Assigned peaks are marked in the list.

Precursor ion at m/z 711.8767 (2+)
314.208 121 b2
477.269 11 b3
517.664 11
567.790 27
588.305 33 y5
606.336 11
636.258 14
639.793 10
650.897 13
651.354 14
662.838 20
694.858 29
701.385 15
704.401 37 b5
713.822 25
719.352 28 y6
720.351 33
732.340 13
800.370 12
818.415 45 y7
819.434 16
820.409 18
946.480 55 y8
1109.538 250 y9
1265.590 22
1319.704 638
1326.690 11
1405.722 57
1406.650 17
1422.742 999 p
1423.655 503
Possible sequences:
1) VK[+86.0368]YQVMNNVNK - 0.90
PTMs: hydroxyisobutyrylation on K2 | Mass error: +3.6 ppm | Matched intensity: 51% | Cleavages seen: 5 of 10 | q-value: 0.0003 | Protein match: Anoctamin-6 (Ano6, Q6P9J9) | Protein's organism: Mus musculus | Observed mass: 1421.739 Da

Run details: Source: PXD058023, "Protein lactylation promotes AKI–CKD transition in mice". The material is from Mus musculus. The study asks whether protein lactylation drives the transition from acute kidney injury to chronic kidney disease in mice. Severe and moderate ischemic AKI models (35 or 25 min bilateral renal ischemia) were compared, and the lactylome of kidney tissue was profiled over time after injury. Sample conditions: material: kidney. The proteins were cleaved with trypsin. Instrument: timsTOF Pro. Peaks come from MaxQuant's processed lists, in which most multiply charged fragments are given as 1+.